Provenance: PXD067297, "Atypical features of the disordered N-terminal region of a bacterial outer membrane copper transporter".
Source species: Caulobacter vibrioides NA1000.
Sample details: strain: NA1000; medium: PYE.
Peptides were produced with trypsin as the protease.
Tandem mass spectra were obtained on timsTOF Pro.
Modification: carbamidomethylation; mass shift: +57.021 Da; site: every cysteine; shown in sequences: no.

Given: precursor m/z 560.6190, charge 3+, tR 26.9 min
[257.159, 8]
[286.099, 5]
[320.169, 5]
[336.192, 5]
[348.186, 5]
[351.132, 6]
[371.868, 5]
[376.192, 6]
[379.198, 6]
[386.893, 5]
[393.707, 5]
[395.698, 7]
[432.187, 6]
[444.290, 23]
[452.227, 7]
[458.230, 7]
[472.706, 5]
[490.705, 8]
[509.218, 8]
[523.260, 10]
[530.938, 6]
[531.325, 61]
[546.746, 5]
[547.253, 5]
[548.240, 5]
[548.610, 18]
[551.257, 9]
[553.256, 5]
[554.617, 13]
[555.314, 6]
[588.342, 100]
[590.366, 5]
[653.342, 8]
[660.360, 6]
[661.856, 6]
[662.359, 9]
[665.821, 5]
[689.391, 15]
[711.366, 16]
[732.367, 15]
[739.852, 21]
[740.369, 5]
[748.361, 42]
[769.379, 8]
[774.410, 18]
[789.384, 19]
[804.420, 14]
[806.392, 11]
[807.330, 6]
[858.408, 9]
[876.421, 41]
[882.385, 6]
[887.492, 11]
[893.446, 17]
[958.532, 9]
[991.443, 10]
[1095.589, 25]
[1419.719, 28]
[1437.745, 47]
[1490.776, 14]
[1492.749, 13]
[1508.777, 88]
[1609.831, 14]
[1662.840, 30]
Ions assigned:
257.159  y2-NH3
336.192  y7-H2O++
393.707  y8-H2O++
444.290  y4
531.325  y5
546.746  b10++
547.253  b10++ M+1
548.240  int. FRED
554.617  precursor-H2O+++
588.342  y6
665.821  y13-H2O++
689.391  y7
732.367  b6
739.852  y14-NH3++
748.361  y14++
789.384  b7
804.420  y8
858.408  b8-H2O
876.421  b8
991.443  b9
Candidate: ALFREDGSN[+0.9840]TGSGLVR - very strong, 99%
Modifications: deamidation on N9
Elemental formula: C70H114N22O26
Theoretical neutral mass: 1678.8275 Da
Error: +4.6 ppm
Matched intensity: 44%
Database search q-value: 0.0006
From protein: TonB-dependent receptor (CCNA_00210, A0A0H3C4Q2)
Location: 341-356
Observed mass: 1678.835 Da